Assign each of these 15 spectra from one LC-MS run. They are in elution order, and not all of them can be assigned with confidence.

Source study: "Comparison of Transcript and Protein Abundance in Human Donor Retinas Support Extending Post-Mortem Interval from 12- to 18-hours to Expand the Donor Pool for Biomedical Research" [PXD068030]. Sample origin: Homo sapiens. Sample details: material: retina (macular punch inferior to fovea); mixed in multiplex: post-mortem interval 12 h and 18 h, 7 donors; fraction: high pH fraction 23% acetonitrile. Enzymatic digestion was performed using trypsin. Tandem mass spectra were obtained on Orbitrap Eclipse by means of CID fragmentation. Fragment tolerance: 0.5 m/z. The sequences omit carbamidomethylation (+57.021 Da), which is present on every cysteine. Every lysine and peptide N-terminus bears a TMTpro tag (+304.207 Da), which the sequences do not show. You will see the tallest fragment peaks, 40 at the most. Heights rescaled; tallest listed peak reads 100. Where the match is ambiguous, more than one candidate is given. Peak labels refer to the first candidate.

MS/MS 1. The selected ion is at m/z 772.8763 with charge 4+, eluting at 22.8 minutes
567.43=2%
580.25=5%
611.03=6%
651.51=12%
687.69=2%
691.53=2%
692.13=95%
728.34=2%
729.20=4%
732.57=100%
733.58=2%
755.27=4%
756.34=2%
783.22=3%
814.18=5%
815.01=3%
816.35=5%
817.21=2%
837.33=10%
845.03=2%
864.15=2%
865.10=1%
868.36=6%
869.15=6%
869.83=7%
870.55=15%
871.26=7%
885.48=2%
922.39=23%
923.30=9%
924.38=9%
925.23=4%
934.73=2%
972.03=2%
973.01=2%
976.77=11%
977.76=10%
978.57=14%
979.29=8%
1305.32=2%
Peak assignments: none
Best candidate: unassigned

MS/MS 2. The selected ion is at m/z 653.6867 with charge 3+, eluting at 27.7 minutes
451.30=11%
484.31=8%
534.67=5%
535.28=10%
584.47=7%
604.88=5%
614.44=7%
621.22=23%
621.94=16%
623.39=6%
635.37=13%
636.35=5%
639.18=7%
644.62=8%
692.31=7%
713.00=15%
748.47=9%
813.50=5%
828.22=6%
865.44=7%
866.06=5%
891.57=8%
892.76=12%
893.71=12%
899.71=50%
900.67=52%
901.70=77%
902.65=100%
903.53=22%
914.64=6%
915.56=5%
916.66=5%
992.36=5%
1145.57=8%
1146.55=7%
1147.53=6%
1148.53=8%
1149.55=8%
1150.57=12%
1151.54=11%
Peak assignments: 535.28 is y4, 891.57 is y7, 992.36 is y8, 484.31 is b3++, 584.47 is b5++, 713.00 is b7++, 748.47 is b8++, 892.76 is b10++
Best candidate: KTETVQEACER
Certainty: good
PTMs: only the fixed ones
Monoisotopic mass: 1958.0388 Da
Cleavages seen: 6 of 10

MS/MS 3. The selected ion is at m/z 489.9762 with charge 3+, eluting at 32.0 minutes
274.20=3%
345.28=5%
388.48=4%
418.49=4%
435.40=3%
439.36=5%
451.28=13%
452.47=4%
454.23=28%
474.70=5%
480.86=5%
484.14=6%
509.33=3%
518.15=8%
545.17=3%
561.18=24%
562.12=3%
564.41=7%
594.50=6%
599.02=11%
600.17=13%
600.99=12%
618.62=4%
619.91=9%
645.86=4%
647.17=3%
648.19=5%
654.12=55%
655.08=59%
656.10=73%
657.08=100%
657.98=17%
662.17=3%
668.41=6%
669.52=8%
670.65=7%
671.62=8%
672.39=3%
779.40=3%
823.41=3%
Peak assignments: none
Best candidate: unassigned

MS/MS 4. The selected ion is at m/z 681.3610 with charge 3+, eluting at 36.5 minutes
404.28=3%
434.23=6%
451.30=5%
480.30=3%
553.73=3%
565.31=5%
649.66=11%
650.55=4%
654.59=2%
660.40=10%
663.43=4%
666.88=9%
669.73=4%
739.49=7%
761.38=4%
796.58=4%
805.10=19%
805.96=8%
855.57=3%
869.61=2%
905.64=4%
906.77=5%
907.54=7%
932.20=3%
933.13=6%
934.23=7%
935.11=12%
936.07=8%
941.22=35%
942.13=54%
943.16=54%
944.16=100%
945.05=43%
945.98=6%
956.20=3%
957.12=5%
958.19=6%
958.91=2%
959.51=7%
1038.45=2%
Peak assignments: none
Best candidate: no reliable match

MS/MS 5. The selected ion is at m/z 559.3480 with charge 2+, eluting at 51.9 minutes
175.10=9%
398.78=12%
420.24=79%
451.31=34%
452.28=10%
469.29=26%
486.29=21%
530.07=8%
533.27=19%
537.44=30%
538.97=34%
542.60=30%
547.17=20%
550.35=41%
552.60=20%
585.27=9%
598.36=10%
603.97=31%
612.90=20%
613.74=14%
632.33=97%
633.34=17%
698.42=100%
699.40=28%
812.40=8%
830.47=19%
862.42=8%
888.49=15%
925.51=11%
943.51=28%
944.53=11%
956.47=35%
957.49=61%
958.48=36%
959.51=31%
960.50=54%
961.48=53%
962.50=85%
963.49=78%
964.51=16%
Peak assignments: 175.10 is y1, 486.29 is y4, 585.27 is y5, 698.42 is y6, 420.24 is b1, 533.27 is b2, 632.33 is b3, 830.47 is b5, 943.51 is b6, 469.29 is y4-NH3, 812.40 is b5-H2O, 925.51 is b6-H2O, 550.35 is parent-H2O++, 633.34 is b3 isotope, 699.40 is y6 isotope, 944.53 is b6 isotope
Best candidate: DIVPTLR
Certainty: good
PTMs: only the fixed ones
Monoisotopic mass: 1116.6827 Da
Cleavages seen: 5 of 6

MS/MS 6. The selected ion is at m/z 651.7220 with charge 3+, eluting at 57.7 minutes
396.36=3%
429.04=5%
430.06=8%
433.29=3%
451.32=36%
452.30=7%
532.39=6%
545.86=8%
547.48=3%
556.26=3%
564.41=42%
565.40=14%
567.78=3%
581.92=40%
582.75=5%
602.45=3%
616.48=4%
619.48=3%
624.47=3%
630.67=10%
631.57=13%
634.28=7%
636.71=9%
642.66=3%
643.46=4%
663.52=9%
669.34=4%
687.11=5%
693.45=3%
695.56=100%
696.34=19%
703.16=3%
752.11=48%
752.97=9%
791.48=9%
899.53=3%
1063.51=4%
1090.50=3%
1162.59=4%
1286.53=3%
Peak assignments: 451.32 is y1, 564.41 is y2, 663.52 is y3, 791.48 is y4, 396.36 is y4++, 1063.51 is b7, 532.39 is b7++, 1162.59 is b8, 581.92 is b8++, 695.56 is b10++, 752.11 is b11++, 433.29 is y1-H2O, 636.71 is b9-H2O++, 452.30 is y1 isotope, 565.40 is y2 isotope
Best candidate: EITTEGQVQVLK
Certainty: good
PTMs: only the fixed ones
Monoisotopic mass: 1952.1439 Da
Cleavages seen: 5 of 11

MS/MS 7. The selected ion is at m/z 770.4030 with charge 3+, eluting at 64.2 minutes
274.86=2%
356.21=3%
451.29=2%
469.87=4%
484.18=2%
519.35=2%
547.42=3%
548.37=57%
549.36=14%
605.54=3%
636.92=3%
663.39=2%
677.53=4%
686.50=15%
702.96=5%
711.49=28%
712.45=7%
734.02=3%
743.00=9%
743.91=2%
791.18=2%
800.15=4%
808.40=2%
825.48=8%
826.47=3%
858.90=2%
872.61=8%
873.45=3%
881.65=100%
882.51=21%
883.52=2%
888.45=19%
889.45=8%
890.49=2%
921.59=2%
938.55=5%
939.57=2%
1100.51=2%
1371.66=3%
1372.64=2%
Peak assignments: none
Best candidate: unassigned

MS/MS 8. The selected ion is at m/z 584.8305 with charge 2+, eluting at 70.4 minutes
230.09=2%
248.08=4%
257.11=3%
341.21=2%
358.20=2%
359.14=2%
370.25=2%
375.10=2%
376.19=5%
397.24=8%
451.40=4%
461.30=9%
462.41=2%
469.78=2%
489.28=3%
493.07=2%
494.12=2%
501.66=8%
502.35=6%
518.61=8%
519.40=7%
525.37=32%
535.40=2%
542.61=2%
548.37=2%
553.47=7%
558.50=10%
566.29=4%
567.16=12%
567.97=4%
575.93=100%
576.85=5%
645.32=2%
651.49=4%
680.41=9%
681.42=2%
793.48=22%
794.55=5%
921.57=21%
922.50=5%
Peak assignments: none
Best candidate: no peptide assigned

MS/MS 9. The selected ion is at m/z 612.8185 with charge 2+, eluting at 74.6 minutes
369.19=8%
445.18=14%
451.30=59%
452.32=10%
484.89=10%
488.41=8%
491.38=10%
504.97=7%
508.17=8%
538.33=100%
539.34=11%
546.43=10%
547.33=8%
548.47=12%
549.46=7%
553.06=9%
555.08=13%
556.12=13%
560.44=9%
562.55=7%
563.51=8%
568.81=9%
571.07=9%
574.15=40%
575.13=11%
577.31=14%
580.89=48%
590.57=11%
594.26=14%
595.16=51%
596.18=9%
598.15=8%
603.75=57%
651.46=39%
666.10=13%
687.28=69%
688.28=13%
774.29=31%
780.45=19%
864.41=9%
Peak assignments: none
Best candidate: unknown

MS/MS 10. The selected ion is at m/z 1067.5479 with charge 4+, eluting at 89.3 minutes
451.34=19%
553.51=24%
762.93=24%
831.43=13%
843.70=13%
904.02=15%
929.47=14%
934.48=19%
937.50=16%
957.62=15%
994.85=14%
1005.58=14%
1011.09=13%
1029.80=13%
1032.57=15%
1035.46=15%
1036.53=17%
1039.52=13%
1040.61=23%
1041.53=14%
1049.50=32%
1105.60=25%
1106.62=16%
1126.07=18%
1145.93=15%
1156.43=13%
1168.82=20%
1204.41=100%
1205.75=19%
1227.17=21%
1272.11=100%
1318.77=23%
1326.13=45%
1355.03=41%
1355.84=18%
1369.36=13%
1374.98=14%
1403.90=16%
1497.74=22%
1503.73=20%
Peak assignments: none
Best candidate: unknown

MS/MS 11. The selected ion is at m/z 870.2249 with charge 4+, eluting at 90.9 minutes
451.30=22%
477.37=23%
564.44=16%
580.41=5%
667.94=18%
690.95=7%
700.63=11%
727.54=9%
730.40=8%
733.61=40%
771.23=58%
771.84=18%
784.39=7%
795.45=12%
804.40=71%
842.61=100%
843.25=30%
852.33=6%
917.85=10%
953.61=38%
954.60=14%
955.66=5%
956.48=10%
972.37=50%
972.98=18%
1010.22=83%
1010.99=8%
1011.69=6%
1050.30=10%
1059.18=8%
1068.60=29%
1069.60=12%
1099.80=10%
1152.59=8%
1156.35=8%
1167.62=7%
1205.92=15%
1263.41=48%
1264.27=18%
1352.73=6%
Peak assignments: 451.30 is y1, 564.44 is y2, 727.54 is y3, 953.61 is y5, 477.37 is y5++, 1068.60 is y6, 1167.62 is y7, 1050.30 is b16++, 700.63 is b16+++, 1099.80 is b17++, 733.61 is b17+++, 1156.35 is b18++, 771.23 is b18+++, 1205.92 is b19++, 1263.41 is b20++, 842.61 is b20+++, 917.85 is b22+++, 1010.22 is b24+++, 804.40 is b19+++ or b4-H2O, 972.37 is b14++ or b23+++, 954.60 is y5 isotope, 1069.60 is y6 isotope
Best candidate: RDFVDHVDTVEPIDGVVLVDPEYLK
Certainty: good
PTMs: only the fixed ones
Monoisotopic mass: 3476.8688 Da
Cleavages seen: 8 of 24

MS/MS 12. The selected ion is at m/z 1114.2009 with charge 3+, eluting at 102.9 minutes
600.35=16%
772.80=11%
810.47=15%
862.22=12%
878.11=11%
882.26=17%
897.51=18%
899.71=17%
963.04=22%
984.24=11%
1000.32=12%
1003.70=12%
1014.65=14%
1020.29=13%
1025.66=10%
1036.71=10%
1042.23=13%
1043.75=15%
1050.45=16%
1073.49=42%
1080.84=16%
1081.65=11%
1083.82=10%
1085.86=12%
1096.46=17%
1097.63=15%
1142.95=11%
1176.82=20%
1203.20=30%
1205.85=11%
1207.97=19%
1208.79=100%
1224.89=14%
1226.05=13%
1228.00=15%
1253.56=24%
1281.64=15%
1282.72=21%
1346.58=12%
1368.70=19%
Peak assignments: none
Best candidate: not identified

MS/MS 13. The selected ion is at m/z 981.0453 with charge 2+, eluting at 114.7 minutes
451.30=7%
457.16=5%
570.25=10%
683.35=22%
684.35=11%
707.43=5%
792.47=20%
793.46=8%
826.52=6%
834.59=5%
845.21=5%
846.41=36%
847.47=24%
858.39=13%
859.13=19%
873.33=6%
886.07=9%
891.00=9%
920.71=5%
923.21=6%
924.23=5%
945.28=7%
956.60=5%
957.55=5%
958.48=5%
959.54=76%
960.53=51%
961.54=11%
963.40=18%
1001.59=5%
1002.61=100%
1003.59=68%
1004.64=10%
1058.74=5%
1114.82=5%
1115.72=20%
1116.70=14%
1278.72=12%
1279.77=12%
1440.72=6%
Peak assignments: none
Best candidate: no confident match

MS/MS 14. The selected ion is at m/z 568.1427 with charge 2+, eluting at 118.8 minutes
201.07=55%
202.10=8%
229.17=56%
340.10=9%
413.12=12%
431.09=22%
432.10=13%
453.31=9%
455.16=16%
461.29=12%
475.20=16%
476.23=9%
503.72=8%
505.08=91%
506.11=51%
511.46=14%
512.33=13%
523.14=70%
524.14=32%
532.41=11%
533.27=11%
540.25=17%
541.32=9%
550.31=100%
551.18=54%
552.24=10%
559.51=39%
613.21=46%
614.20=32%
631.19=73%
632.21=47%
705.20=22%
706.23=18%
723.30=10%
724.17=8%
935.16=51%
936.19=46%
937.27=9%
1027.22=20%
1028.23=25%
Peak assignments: none
Best candidate: no peptide assigned

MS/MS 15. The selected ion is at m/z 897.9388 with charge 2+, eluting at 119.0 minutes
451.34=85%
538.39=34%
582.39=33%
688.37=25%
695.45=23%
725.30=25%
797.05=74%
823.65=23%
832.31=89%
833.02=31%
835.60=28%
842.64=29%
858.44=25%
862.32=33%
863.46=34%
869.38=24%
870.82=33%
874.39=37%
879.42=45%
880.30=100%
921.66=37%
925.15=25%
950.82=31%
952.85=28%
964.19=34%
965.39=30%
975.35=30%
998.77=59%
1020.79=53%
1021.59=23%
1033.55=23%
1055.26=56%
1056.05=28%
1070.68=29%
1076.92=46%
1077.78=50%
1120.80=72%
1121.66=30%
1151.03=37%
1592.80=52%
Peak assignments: none
Best candidate: not identified